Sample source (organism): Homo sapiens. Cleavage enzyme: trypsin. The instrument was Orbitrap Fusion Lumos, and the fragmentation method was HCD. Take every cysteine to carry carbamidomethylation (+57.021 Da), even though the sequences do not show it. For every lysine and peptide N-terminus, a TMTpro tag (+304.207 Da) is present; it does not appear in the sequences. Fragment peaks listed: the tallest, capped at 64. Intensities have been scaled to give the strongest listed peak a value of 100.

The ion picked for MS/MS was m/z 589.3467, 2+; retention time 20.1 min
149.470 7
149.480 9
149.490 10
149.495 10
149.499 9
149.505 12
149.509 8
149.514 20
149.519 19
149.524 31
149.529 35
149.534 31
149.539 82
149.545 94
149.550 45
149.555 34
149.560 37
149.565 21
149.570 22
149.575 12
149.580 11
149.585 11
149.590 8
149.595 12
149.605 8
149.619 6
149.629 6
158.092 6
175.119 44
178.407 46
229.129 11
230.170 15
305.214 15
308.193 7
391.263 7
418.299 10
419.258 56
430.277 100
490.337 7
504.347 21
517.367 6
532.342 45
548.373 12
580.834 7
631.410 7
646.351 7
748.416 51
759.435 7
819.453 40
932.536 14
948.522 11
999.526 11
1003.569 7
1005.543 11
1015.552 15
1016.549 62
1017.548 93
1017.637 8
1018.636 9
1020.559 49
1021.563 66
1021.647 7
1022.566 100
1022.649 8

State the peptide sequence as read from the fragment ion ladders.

In neutral form, the 2+ precursor at m/z 589.3467 has a mass of 1176.679 Da.

y ions, from the C-terminus, starting at water plus a proton (19.018):
y1 175.119: +156.101 = R
y(n) 430.277: +255.158 = perhaps R + V (order unknown)
y(n) 646.351: +216.074 = perhaps D + T, or E + S (order unknown)
y(n) 759.435: +113.084 = L/I
Difference between MH+ and the last y ion: 418.25 = N with the terminal +304.21

We read the b series from the N-terminus, starting from a proton (1.007):
b1 419.258: +418.251 = N with the terminal +304.21
b2 532.342: +113.084 = L/I
b4 748.416: +216.074 = perhaps D + T, or E + S (order unknown)
b5 819.453: +71.037 = A
b6 932.536: +113.083 = L/I
b7 1003.569: +71.033 = A
Mass difference, last b ion to MH+ minus H2O: 156.11 = R

The steps fix NL[gap 216.074]ALAR, where a mass stands for residues that they leave open. Each L may be isoleucine.

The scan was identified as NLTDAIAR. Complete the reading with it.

216.074 = TD (calculated 216.075)
The peptide's calculated mass is 1176.679 Da.

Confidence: 0.99
Peak assignments:
| m/z | ion |
|---|---|
| 430.28 | y4 |
| 419.26 | b1 |
| 748.42 | b4 |
| 532.34 | b2 |
| 175.12 | y1 |
| 819.45 | b5 |
| 504.35 | a2 |
| 305.21 | intact tag |
| 932.54 | b6 |
| 229.13 | y2-NH3 |
| 391.26 | a1 |
| 646.35 | y6 |
| 580.83 | p-NH3^2 |
| 759.44 | y7 |
| 1003.57 | b7 |
| 158.09 | y1-NH3 |